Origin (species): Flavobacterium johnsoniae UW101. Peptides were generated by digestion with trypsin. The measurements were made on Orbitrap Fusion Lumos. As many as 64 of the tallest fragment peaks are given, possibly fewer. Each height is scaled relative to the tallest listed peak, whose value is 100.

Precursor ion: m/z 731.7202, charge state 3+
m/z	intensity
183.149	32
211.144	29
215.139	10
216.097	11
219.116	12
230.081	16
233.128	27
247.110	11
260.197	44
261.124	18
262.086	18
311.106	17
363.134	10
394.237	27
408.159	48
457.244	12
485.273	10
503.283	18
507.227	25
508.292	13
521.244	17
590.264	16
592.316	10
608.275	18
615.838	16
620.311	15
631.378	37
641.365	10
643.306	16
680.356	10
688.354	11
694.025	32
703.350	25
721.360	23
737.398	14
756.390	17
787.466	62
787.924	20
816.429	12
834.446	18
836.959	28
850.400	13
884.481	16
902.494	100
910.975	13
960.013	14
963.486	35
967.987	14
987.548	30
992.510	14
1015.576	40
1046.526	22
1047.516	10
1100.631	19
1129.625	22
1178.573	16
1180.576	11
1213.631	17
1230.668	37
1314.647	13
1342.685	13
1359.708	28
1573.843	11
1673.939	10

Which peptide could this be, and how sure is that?
LPYM[Oxidation]VTLETNLN[Deamidated]GVKNEIK, probability 98%

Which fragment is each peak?
y2 +IK 260.197
y4 +NE 503.283
y5 +K 631.378
y7 +GV 787.466
y7++ 394.237
y8 +N[Deamidated] 902.494
y9 +L 1015.576
y9++ 508.292
y10 +N 1129.625
y11 +T 1230.668
y11++ 615.838
y12 +E 1359.708
y12++ 680.356
y14 +TL 1573.843
y15++ +V 836.959
y18+++ +PYM[Oxidation] 694.025
b2 +LP 211.144
b4 +YM[Oxidation] 521.244
b5 +V 620.311
b6 +T 721.360
b7 +L 834.446
b8 +E 963.486
b10 +TN 1178.573
y4-H2O 485.273
y8-H2O 884.481
y11-NH3 1213.631
y12-NH3 1342.685
b4-CH4SO 457.244
b6-H2O 703.350
b7-H2O 816.429
b9-H2O 1046.526
a2 183.149
a5 592.316
internal TL 215.139
internal TN 216.097
internal M[Oxidation]V-CO 219.116
internal PY-CO 233.128
internal M[Oxidation]V 247.110
internal PY 261.124
internal YM[Oxidation] 311.106
internal PYM[Oxidation] 408.159
internal PYM[Oxidation]V 507.227
internal PYM[Oxidation]VT 608.275